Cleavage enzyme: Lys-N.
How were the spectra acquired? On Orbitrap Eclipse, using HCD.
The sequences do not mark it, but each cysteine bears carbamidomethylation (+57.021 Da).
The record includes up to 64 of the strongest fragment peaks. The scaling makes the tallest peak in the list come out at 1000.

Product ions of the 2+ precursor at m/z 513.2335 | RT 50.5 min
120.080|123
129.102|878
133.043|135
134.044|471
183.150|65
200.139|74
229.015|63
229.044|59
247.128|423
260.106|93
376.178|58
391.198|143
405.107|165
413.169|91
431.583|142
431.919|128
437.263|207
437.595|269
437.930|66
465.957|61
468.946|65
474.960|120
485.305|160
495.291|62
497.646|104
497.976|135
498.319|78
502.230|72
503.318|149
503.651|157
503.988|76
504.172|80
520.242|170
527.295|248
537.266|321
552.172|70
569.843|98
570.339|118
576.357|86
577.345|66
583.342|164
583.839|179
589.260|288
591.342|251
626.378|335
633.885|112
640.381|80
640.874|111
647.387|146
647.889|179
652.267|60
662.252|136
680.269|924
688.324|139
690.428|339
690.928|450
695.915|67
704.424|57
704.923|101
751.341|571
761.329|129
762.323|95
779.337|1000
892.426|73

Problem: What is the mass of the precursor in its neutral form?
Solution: The m/z less the proton mass (1.00728), all multiplied by 2, is 1024.452 Da.

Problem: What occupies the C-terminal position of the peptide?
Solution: Aspartate, i.e. D.

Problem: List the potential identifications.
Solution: KFDECVLD (prob. 0.99)

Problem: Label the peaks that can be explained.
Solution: imm(F) = 120.080; imm(C(cam)) = 133.043; y1 = 134.044; y2 = 247.128; b3 = 391.198; DEC internal = 405.107; b4-H2O = 502.230; DECV internal = 504.172; b4 = 520.242; FDEC internal = 552.172; b5-H2O = 662.252; b5 = 680.269; a6 = 751.341; b6-H2O = 761.329; b6 = 779.337; b7 = 892.426